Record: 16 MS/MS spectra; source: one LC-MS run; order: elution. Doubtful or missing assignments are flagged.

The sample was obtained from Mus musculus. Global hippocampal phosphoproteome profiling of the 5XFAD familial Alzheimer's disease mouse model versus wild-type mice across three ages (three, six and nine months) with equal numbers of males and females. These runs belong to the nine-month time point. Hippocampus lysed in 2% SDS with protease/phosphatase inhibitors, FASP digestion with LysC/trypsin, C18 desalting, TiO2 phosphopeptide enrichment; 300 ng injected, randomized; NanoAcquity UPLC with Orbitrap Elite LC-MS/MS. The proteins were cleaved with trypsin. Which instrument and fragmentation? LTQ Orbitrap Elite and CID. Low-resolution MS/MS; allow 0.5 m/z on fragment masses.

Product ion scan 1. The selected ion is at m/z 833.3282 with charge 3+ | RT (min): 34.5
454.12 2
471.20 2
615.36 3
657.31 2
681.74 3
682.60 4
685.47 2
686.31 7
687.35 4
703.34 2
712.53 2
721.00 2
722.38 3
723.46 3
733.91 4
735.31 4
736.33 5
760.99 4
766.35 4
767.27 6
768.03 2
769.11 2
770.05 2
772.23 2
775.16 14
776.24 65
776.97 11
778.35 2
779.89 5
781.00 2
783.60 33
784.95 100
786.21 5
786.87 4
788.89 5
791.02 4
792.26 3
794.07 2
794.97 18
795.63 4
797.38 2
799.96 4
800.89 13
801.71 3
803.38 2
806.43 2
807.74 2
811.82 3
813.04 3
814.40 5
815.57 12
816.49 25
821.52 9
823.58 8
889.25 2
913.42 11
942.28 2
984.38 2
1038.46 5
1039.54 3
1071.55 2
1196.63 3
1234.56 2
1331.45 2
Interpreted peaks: 784.95 b22(3+); 776.24 a7; 800.89 precursor-98(3+); 1038.46 y10; 735.31 y7-18; 791.02 y15(2+); 681.74 b13-98(2+); 1039.54 y10 13C
Sequence: S[Phospho]PTSDHVNGHC[Carbamidomethyl]TSPTSQSC[Carbamidomethyl]SSGK (prob. 40%); SPTSDHVNGHC[Carbamidomethyl]TS[Phospho]PTSQSC[Carbamidomethyl]SSGK (prob. 10%); SPTS[Phospho]DHVNGHC[Carbamidomethyl]TSPTSQSC[Carbamidomethyl]SSGK (prob. 5%)
Localization is not certain.

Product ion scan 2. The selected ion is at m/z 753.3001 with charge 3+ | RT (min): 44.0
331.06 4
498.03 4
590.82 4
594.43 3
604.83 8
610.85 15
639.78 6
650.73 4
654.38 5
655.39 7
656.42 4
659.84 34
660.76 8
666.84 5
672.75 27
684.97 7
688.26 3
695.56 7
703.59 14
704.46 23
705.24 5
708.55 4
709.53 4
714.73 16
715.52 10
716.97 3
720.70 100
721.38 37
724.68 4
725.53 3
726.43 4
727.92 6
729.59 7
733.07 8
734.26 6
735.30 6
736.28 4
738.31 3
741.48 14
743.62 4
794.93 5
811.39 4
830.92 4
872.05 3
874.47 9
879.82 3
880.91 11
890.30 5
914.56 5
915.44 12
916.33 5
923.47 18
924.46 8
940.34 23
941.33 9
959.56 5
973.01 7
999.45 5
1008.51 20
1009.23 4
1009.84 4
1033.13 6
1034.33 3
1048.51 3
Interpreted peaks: 720.70 precursor-98(3+); 659.84 y11(2+); 672.75 y18(3+); 704.46 b13-18(2+); 940.34 b9; 1008.51 y18(2+); 923.47 y16(2+); 610.85 y11-98(2+) or b17-98(3+); 915.44 b17-98(2+); 880.91 b16(2+); 874.47 y16-98(2+); 941.33 b9 13C; 604.83 b11(2+); 684.97 b12(2+); 973.01 y17(2+); 735.30 y7-98; 890.30 y8; 794.93 b14(2+); 811.39 y14(2+); 331.06 y3; 830.92 y15-98(2+); 738.31 b7; 879.82 y15(2+)
Sequence: LEAVSHTSDMHC[Carbamidomethyl]GYGDS[Phospho]PSK (prob. 90%); LEAVSHTSDMHC[Carbamidomethyl]GYGDSPS[Phospho]K (prob. 10%)
Localization is not certain.
Elemental formula: C89H137N26O37PS2
Precursor error: -1.4 ppm
Intensity explained: 58%

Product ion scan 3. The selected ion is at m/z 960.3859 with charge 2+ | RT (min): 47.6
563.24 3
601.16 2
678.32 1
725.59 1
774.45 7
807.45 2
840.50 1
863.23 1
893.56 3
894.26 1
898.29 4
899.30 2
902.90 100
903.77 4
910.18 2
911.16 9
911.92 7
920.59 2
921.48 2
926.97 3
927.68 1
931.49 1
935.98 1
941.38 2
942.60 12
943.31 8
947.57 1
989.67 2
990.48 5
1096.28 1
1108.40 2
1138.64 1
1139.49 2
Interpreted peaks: 911.16 precursor-98(2+); 774.45 y13(2+); 563.24 y4; 807.45 y6
Sequence: QEDSQGS[Phospho]GEDEDFIRK (prob. 60%); QEDS[Phospho]QGSGEDEDFIRK (prob. 30%)
Localization is not certain.

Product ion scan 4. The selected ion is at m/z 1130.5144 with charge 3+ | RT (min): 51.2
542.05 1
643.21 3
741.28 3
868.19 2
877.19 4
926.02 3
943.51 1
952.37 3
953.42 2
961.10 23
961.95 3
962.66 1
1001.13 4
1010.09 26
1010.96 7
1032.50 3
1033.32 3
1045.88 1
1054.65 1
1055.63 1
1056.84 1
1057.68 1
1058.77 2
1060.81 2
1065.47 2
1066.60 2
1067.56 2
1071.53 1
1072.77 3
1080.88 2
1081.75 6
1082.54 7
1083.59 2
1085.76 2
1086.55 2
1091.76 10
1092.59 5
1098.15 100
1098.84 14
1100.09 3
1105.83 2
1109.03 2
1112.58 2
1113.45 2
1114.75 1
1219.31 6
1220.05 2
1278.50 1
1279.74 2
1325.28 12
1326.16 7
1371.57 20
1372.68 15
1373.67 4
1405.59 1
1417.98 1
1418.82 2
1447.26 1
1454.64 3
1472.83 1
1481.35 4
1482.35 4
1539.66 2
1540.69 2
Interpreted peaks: 1098.15 precursor-98(3+); 1010.09 y19(2+); 961.10 y19-98(2+); 1371.57 b15; 1372.68 b15 13C; 1325.28 b27(2+); 1219.31 b25(2+); 1481.35 b31-98(2+); 1001.13 y19-18(2+); 643.21 y7-98; 741.28 y7; 952.37 y18-18(2+); 926.02 y17(2+); 1067.56 y20(2+); 1105.83 b23(2+)
Sequence: ASAPRPPPAPADGADPAPVEESEARPDGEGS[Phospho]PSK (prob. 75%); ASAPRPPPAPADGADPAPVEESEARPDGEGSPS[Phospho]K (prob. 15%)
Localization is not certain.

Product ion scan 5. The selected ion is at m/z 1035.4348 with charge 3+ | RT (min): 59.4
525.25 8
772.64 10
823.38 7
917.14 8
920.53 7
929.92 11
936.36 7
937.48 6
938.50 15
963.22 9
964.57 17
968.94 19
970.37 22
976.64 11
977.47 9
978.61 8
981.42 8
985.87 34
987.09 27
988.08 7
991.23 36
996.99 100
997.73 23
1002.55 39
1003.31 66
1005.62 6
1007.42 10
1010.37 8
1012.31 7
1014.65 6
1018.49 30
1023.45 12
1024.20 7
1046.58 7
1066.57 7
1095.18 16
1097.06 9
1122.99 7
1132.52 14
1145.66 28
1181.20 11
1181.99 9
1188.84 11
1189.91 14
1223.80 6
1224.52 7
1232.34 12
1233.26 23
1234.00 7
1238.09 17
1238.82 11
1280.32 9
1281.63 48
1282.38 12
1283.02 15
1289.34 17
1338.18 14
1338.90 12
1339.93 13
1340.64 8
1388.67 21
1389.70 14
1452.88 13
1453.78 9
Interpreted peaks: 1281.63 y24(2+); 1002.55 precursor-98(3+); 1145.66 y21(2+); 1388.67 y26(2+); 968.94 y28(3+); 1238.09 y23(2+); 1289.34 y25-98(2+); 1095.18 y20(2+); 1283.02 b26(2+); 1338.18 y25(2+); 1452.88 y28(2+); 1181.20 y22(2+); 525.25 b6-18; 981.42 y17(2+); 1012.31 y8-18; 936.36 y28-98(3+); 1234.00 b26-98(2+)
Sequence: AEGATLSNATGAVESTSQAGDRGS[Phospho]VS[Phospho]SYDR (prob. 15%); AEGATLSNATGAVES[Phospho]TSQAGDRGS[Phospho]VSSYDR (prob. 15%); AEGATLSNATGAVESTS[Phospho]QAGDRGS[Phospho]VSSYDR (prob. 10%); AEGATLSNATGAVES[Phospho]TS[Phospho]QAGDRGSVSSYDR (prob. 5%)
Localization is not certain.

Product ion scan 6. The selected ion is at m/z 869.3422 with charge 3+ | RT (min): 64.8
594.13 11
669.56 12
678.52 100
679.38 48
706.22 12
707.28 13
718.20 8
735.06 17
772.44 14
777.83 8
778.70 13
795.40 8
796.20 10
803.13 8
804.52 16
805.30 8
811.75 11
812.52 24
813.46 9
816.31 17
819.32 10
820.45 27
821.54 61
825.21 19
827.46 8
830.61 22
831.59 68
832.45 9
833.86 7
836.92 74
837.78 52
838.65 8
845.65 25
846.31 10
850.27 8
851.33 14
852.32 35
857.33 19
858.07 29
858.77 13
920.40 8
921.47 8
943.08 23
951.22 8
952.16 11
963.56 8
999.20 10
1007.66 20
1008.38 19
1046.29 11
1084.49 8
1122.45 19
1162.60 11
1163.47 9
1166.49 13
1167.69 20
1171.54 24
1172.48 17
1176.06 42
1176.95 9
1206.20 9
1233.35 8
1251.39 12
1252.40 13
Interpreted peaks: 678.52 y13(2+); 836.92 precursor-98(3+); 1171.54 y11; 857.33 y17(2+); 735.06 y14(2+); 1172.48 y11 13C; 669.56 b13-98(2+) or y13-18(2+); 1251.39 b11; 920.40 y8; 1233.35 b11-18; 718.20 b13(2+)
Sequence: TLS[Phospho]QS[Phospho]SESGTLPSGPPGHTMEVSC[Carbamidomethyl] (prob. 10%); T[Phospho]LSQS[Phospho]SESGTLPSGPPGHTMEVSC[Carbamidomethyl] (prob. 10%); TLS[Phospho]QSS[Phospho]ESGTLPSGPPGHTMEVSC[Carbamidomethyl] (prob. 10%); TLSQS[Phospho]S[Phospho]ESGTLPSGPPGHTMEVSC[Carbamidomethyl] (prob. 5%)
Localization is not certain.

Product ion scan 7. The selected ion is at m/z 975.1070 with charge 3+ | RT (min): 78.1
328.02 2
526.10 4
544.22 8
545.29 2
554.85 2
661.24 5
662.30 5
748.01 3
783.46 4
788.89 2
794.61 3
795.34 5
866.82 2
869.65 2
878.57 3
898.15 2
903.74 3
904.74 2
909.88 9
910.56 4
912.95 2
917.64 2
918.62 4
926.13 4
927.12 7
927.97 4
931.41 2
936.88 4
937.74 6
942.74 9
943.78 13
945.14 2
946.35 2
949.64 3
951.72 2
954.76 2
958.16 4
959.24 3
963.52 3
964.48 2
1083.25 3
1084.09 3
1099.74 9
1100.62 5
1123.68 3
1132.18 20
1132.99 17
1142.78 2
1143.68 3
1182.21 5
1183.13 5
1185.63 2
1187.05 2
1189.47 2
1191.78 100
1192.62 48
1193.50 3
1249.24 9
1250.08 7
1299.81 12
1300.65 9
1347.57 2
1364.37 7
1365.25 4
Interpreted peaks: 1132.18 y20(2+) or b21-98(2+); 942.74 precursor-98(3+); 544.22 b5-18; 783.46 b14-98(2+); 926.13 y17-98(2+); 931.41 b16(2+)
Sequence: LADYVVPGC[Carbamidomethyl]QT[Phospho]VLS[Phospho]PTASEPDTTLTK (prob. 40%); LADYVVPGC[Carbamidomethyl]QTVLS[Phospho]PTAS[Phospho]EPDTTLTK (prob. 15%); LADYVVPGC[Carbamidomethyl]QTVLS[Phospho]PTASEPDTTLT[Phospho]K (prob. 10%); LADYVVPGC[Carbamidomethyl]QT[Phospho]VLSPTAS[Phospho]EPDTTLTK (prob. 5%)
Localization is not certain.

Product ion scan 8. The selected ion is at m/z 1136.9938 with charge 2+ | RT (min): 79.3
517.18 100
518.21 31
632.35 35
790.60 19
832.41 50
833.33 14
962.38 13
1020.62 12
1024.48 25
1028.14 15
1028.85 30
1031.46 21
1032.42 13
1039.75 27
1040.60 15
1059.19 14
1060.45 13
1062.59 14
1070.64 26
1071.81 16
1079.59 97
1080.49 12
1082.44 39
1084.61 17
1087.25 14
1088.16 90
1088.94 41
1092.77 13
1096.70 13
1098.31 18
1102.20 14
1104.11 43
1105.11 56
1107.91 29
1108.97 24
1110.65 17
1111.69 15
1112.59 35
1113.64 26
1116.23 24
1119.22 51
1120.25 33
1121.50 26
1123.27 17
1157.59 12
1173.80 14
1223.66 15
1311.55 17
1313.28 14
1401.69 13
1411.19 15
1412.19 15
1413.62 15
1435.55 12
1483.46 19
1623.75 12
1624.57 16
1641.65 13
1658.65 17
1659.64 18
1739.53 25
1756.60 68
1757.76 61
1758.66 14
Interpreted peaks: 517.18 y5; 1088.16 precursor-98(2+); 1756.60 b16; 1757.76 b16 13C; 832.41 y8; 632.35 y6; 518.21 y5 13C; 1739.53 b16-17; 1031.46 b10-98; 1483.46 y14; 1659.64 b16-98 13C; 1658.65 b16-98; 1311.55 y12; 1624.57 b15-17; 833.33 y8 13C; 1032.42 b10-98 13C; 962.38 b9; 1641.65 b15; 1623.75 b15-18
Sequence: ALFTLEDGDS[Phospho]PSQSLDPGESK (prob. 75%); ALFTLEDGDSPS[Phospho]QSLDPGESK (prob. 10%)
Localization is not certain.

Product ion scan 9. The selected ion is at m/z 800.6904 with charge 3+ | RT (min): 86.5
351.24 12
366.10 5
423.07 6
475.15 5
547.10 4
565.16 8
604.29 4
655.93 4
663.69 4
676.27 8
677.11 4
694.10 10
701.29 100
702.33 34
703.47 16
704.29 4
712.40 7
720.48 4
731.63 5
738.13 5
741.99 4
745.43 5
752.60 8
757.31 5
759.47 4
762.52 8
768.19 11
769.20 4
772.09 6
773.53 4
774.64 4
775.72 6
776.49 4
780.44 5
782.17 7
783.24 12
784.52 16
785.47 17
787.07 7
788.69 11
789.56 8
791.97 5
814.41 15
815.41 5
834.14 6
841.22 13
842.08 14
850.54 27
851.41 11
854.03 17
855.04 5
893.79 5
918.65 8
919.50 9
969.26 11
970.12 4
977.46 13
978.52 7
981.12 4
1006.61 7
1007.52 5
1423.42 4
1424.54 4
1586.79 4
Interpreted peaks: 701.29 y6; 702.33 y6 13C; 850.54 b15(2+); 854.03 y15(2+); 814.41 y7; 977.46 y8; 841.22 b15-18(2+); 351.24 y6(2+); 969.26 y17(2+); 768.19 precursor-98(3+); 694.10 b6; 918.65 y16(2+); 565.16 b5; 978.52 y8 13C; 712.40 b13(2+); 834.14 b8-18; 815.41 y7 13C; 475.15 y4; 366.10 b4-98; 655.93 b12(2+); 1424.54 b13 13C; 547.10 b5-18; 1423.42 b13; 604.29 y5
Sequence: [Gln->pyro-Glu]-QNS[Phospho]ATESAESIEIYIPEAQTR (prob. 95%)
Elemental formula: C98H155N26O42P
Precursor error: -1.5 ppm
Intensity explained: 55%

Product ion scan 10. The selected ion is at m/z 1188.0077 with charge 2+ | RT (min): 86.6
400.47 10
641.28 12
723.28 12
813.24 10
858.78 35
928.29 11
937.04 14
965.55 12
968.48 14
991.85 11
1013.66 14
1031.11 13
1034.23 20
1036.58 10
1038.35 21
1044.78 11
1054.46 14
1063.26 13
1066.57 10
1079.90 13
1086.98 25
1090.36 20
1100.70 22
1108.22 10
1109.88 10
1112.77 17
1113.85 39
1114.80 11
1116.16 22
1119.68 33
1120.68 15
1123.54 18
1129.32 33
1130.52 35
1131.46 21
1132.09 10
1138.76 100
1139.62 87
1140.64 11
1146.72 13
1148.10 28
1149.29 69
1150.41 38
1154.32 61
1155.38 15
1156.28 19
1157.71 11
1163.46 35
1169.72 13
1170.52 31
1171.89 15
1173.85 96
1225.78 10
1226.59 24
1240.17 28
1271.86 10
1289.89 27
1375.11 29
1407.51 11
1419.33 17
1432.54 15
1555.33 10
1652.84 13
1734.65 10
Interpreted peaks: 1138.76 precursor-98(2+); 1149.29 y9; 1150.41 y9 13C; 1226.59 b12; 968.48 b9; 1652.84 b16; 641.28 b6; 723.28 y5; 1407.51 y12; 1734.65 y15
Sequence: TLQPSNPTEGSNPDTLFQFS[Phospho]D (prob. 90%)
Elemental formula: C99H148N25O41P
Precursor error: +0.3 ppm
Intensity explained: 21%

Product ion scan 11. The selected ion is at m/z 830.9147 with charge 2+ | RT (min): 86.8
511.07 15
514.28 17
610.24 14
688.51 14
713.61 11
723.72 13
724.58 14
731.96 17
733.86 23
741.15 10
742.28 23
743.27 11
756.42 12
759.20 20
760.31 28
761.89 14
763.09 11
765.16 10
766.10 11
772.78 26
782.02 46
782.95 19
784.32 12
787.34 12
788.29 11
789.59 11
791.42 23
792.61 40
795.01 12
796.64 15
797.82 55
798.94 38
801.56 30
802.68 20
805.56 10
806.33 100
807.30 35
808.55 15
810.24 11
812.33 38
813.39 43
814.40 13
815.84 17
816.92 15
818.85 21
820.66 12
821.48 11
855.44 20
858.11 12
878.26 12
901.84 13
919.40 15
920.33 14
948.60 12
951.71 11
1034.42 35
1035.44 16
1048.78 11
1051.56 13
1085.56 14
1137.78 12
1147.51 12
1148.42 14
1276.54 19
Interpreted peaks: 806.33 y7; 782.02 precursor-98(2+); 807.30 y7 13C; 1034.42 y9; 742.28 b7; 855.44 b8; 1276.54 y11; 514.28 b5; 1035.44 y9 13C; 511.07 y4; 919.40 y8; 610.24 y5; 1051.56 b10; 1147.51 y10; 743.27 b7 13C
Sequence: LSAIEIDIPVVS[Phospho]HST (prob. 45%); LSAIEIDIPVVSHS[Phospho]T (prob. 45%); LSAIEIDIPVVSHST[Phospho] (prob. 5%)
Localization is not certain.

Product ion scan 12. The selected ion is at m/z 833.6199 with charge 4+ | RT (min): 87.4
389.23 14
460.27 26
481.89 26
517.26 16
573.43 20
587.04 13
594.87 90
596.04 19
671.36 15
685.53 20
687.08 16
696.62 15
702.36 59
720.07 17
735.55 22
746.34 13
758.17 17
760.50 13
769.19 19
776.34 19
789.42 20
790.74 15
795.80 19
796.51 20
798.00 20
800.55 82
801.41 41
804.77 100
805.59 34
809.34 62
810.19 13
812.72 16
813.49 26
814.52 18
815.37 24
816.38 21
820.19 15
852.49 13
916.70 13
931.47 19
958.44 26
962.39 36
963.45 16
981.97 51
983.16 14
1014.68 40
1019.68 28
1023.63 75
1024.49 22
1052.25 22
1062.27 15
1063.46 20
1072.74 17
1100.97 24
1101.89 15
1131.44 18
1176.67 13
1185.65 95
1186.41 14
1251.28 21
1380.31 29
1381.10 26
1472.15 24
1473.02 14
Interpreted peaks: 1185.65 b20(2+); 594.87 y10(2+); 800.55 y13(2+) or b14-18(2+); 1023.63 b18-98(2+); 809.34 precursor-98(4+); 702.36 y6; 981.97 b17(2+); 962.39 y8; 1380.31 b23(2+); 813.49 y7-18; 481.89 y8(2+); 460.27 y4; 1100.97 y18(2+); 1472.15 b25(2+) or y25-18(2+); 1052.25 y18-98(2+) or y17(2+); 1251.28 b21(2+); 1063.46 b18-18(2+); 573.43 y5; 685.53 y11(2+) or y6-17; 931.47 b16(2+); 1131.44 b10; 1072.74 b18(2+); 963.45 y8 13C; 517.26 b10-98(2+); 389.23 y3; 760.50 b14-98(2+); 1176.67 b20-18(2+)
Sequence: KLES[Phospho]PPPSTNPFLEDETT[Phospho]PEMEELALEK (prob. 70%); KLESPPPS[Phospho]TNPFLEDETT[Phospho]PEMEELALEK (prob. 15%)
Localization is not certain.

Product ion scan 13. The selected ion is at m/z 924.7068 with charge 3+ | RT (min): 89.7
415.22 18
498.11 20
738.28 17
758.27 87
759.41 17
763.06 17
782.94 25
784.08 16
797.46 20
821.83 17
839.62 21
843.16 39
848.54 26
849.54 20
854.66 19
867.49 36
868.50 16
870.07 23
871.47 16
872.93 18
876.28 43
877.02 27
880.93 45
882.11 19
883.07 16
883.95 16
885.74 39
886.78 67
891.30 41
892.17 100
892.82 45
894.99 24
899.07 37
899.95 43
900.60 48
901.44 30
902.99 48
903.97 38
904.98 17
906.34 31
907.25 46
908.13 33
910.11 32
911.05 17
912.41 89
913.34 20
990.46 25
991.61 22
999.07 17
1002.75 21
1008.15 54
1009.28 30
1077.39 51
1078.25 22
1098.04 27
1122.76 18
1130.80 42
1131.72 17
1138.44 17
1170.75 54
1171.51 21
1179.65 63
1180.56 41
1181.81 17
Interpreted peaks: 892.17 precursor-98(3+); 758.27 b6; 1179.65 y20(2+); 1008.15 y17(2+); 1077.39 y9; 876.28 y15(2+); 1130.80 y19(2+); 843.16 y7; 848.54 b14(2+); 782.94 b13-18(2+); 990.46 y8; 1078.25 y9 13C; 498.11 y4; 415.22 b3; 759.41 b6 13C; 1138.44 b19(2+); 738.28 y6-18
Sequence: DLWPM[Oxidation]VS[Phospho]PEDTQSLSFSEES[Phospho]PSK (prob. 55%); DLWPM[Oxidation]VS[Phospho]PEDTQSLSFSEESPS[Phospho]K (prob. 15%); DLWPM[Oxidation]VSPEDTQS[Phospho]LSFSEES[Phospho]PSK (prob. 5%)
Localization is not certain.

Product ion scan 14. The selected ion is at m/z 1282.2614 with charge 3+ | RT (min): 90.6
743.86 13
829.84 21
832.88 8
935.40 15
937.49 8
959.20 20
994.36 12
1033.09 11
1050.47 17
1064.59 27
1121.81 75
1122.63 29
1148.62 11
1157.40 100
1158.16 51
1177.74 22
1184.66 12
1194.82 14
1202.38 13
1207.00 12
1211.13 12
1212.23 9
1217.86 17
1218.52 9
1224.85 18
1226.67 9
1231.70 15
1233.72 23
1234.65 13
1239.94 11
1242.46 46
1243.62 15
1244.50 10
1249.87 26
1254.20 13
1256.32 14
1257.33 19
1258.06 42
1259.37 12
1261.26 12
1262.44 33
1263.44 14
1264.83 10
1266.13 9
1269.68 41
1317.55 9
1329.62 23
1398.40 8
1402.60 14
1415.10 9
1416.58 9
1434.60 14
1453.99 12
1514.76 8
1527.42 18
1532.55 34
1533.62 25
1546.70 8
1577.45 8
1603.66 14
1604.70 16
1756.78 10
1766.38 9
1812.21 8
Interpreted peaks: 1157.40 y23(2+); 1121.81 y22(2+); 1532.55 b15; 1249.87 precursor-98(3+); 1533.62 b15 13C; 959.20 y19(2+); 1050.47 y9; 1434.60 b15-98; 1256.32 y25(2+); 1603.66 b16; 994.36 b11-98; 1207.00 y24(2+); 1264.83 b26(2+); 1317.55 y12; 1398.40 b29(2+)
Sequence: LAS[Phospho]PSGSTS[Phospho]SGLEVVAPEVTSAPVSGPGILDDSATIC[Carbamidomethyl]R (prob. 15%); LAS[Phospho]PSGSTSS[Phospho]GLEVVAPEVTSAPVSGPGILDDSATIC[Carbamidomethyl]R (prob. 15%); LAS[Phospho]PSGS[Phospho]TSSGLEVVAPEVTSAPVSGPGILDDSATIC[Carbamidomethyl]R (prob. 15%); LAS[Phospho]PS[Phospho]GSTSSGLEVVAPEVTSAPVSGPGILDDSATIC[Carbamidomethyl]R (prob. 10%)
Localization is not certain.

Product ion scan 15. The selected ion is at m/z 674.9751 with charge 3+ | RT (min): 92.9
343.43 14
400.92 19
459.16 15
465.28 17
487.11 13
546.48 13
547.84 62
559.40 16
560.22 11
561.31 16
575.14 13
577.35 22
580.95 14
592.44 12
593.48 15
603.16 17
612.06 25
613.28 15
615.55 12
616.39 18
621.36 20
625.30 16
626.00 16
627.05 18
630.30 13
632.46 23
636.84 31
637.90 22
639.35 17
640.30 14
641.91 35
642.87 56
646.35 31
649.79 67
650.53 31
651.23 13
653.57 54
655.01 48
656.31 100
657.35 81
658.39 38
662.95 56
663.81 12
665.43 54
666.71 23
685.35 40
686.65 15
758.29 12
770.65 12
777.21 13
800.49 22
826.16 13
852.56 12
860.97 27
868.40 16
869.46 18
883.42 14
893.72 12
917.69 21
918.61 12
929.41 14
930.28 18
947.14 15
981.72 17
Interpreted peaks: 656.31 b6-98; 547.84 b9(2+); 685.35 y6; 860.97 b15(2+); 800.49 y7; 465.28 y8(2+); 868.40 b7; 625.30 b5; 459.16 y4; 929.41 y8; 883.42 y15(2+) or b8-98
Sequence: WASS[Phospho]LENLLEDPEGVQR (prob. 50%); WAS[Phospho]SLENLLEDPEGVQR (prob. 45%)
Localization is not certain.

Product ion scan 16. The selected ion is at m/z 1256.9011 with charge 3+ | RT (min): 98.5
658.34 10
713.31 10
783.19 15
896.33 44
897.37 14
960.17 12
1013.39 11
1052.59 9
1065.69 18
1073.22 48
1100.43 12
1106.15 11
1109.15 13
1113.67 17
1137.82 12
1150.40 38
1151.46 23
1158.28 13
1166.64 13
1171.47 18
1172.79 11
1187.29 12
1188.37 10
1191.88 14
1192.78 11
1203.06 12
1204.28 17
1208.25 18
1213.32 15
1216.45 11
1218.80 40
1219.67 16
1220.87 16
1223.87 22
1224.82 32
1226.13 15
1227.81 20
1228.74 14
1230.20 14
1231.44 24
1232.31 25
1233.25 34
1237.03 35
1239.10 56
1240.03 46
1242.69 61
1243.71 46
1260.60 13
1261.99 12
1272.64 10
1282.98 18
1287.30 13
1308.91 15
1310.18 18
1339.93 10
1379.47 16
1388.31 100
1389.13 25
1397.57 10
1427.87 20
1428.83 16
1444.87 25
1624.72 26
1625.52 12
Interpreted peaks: 1388.31 y27(2+); 1073.22 y21(2+); 896.33 b9-98; 1150.40 y10; 1237.03 b24-18(2+); 1624.72 b15; 1444.87 y28(2+); 1151.46 y10 13C; 1282.98 y25(2+); 897.37 b9-98 13C; 1260.60 y12-18; 960.17 y19(2+); 1137.82 y22(2+); 1339.93 y26(2+); 1052.59 y10-98
Sequence: EGS[Phospho]LGDELLPLGYAEPEPQEGASAGAPSPTLELAS[Phospho]R (prob. 40%); EGS[Phospho]LGDELLPLGYAEPEPQEGASAGAPS[Phospho]PTLELASR (prob. 40%); EGS[Phospho]LGDELLPLGYAEPEPQEGASAGAPSPT[Phospho]LELASR (prob. 10%)
Localization is not certain.